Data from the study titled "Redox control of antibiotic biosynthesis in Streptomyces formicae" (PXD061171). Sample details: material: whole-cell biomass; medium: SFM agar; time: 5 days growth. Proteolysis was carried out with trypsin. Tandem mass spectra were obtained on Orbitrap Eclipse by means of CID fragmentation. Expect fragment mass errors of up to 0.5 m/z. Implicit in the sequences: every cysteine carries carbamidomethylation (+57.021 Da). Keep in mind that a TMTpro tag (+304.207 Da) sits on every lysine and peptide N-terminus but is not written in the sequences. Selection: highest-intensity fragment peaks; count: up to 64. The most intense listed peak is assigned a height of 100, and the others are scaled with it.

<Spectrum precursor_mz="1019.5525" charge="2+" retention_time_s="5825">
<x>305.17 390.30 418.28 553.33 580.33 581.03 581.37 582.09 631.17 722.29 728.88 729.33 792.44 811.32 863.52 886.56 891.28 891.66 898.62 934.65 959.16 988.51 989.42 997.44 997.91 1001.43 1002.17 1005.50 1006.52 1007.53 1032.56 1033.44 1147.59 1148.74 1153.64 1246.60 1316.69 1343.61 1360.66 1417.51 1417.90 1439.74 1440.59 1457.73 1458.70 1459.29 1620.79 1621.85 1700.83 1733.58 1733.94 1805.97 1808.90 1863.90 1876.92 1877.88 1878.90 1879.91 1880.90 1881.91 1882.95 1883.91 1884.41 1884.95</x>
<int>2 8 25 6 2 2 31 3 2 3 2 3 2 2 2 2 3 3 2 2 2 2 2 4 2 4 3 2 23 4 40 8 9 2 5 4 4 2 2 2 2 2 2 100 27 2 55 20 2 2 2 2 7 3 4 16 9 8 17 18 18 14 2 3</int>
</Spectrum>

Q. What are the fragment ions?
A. 722.29 -> y6 | 1032.56 -> y8 | 1147.59 -> y9 | 1246.60 -> y10 | 1360.66 -> y11 | 1457.73 -> y12 | 729.33 -> y12(2+) | 1620.79 -> y13 | 418.28 -> b1 | 581.37 -> b2 | 792.44 -> b4 | 891.66 -> b5 | 1006.52 -> b6 | 1153.64 -> b7 | 1316.69 -> b8 | 1700.83 -> b12 | 1863.90 -> b13 | 1343.61 -> y11-NH3 | 1439.74 -> y12-H2O | 988.51 -> b6-H2O | 390.30 -> a1 | 553.33 -> a2 | 1007.53 -> b6 isotope | 1033.44 -> y8 isotope | 1148.74 -> y9 isotope | 1458.70 -> y12 isotope | 1621.85 -> y13 isotope

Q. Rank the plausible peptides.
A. LYPNVDFYTGLIYR [high]

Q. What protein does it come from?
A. Citrate synthase (KY5_2891c, A0A291Q874), residues 362 to 375; the same sequence is also encoded elsewhere (other genes: 1).

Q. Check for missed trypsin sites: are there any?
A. The peptide contains none.